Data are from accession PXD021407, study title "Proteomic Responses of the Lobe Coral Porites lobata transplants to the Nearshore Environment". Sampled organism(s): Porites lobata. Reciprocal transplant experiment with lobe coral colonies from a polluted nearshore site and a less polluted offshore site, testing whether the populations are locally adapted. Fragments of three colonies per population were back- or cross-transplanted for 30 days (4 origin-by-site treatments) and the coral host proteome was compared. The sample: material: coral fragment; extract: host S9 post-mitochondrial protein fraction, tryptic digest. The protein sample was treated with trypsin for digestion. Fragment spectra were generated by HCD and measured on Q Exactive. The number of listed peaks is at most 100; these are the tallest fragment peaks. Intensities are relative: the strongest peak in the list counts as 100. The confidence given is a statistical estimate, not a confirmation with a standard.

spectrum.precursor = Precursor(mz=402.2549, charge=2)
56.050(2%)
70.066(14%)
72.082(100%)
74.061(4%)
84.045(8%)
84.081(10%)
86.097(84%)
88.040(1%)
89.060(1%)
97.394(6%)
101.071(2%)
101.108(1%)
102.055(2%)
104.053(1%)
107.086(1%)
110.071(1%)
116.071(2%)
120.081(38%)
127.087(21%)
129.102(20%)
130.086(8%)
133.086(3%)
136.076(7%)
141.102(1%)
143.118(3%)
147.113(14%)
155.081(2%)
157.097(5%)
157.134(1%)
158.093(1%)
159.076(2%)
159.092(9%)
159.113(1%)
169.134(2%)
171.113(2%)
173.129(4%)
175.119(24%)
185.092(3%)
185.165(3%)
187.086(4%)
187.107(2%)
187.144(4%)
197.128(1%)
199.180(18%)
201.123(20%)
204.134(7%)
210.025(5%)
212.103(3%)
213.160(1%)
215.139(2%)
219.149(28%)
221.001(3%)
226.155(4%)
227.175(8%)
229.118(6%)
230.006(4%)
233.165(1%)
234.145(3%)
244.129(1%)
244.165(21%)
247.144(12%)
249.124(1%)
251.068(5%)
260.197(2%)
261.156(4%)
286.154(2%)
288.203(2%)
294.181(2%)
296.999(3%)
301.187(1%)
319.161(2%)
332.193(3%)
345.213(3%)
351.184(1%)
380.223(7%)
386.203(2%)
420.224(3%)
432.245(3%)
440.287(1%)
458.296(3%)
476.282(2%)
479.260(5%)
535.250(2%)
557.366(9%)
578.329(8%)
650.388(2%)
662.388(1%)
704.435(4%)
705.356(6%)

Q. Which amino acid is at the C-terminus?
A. That is lysine (K).

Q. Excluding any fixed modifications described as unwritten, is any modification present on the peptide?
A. Modifications to report: none.

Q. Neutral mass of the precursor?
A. 802.495 Da. Working: subtract the proton mass 1.00728 from the m/z, then multiply by 2.

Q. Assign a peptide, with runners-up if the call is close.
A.
  VFVLTPK, 0.99

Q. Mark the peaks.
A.
147.113	y(1)
244.165	y(2)
345.213	y(3)
458.296	y(4)
557.366	y(5)
704.435	y(6)
247.144	b(2)
129.102	y(1)-18
130.086	y(1)-17
226.155	y(2)-18
440.287	y(4)-18
219.149	a(2)
185.165	internal VL-28
187.144	internal LT-28
197.128	internal LT-18
213.160	internal VL
215.139	internal LT
70.066	Imm-P
72.082	Imm-V
74.061	Imm-T
84.081	Imm-K-17
86.097	Imm-L/I
101.108	Imm-K
120.081	Imm-F